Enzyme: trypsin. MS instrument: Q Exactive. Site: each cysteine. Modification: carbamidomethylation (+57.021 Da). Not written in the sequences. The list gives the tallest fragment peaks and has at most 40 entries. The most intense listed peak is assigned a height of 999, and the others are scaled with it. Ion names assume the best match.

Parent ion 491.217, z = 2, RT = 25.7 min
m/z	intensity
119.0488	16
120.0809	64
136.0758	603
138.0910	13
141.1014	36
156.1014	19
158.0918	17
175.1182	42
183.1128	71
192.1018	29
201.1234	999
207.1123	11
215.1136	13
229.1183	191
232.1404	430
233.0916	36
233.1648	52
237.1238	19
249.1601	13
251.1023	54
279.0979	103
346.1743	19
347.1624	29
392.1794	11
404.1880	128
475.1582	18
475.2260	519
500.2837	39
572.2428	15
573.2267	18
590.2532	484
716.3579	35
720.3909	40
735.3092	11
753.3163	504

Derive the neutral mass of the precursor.
Evaluating 2 × (m/z − 1.00728) gives 980.419 Da.

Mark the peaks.
y1 +R = 175.1182; y2 +G = 232.1404; y4 +GD = 404.1880; y5 +A = 475.2260; y6 +D = 590.2532; y7 +Y = 753.3163; b2 +DL = 229.1183; b3 +Y = 392.1794; y1-17 = 158.0918; y2-17 = 215.1136; y6-18 = 572.2428; y6-17 = 573.2267; y7-18 = 735.3092; a2 = 201.1234; internal YD-28 = 251.1023; internal YD = 279.0979; imm. Y = 136.0758

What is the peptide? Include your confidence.
DLYDAGDGR
Confidence: confident

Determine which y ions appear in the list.
y1, y2, y4, y5, y6 and y7.

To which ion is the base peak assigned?
m/z 201.1234 represents a2, namely the first 2 residues (DL), charge 1+, minus CO.

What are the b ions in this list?
b2 and b3.

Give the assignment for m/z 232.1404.
At m/z 232.1404 the ion is y2, which denotes the last 2 residues (GR), charge 1+.